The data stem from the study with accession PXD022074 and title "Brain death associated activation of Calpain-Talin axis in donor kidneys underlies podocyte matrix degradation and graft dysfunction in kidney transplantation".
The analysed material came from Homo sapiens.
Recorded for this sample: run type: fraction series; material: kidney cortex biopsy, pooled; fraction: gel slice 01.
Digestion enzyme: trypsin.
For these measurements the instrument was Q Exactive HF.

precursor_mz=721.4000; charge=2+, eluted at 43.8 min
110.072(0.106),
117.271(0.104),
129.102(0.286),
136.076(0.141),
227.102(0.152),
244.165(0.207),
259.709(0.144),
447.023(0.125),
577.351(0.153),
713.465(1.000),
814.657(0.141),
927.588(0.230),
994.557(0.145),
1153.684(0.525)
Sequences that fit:
* GGSSPETLPSLLKR (confidence 0.60)
* anything else (confidence 0.40)
Observed mass: 1440.785 Da
Annotation:
110.072(0.106) ?,
117.271(0.104) ?,
129.102(0.286) ?,
136.076(0.141) ?,
227.102(0.152) PE internal,
244.165(0.207) ?,
259.709(0.144) ?,
447.023(0.125) ?,
577.351(0.153) y10++,
713.465(1.000) y6,
814.657(0.141) ?,
927.588(0.230) y8,
994.557(0.145) ?,
1153.684(0.525) y10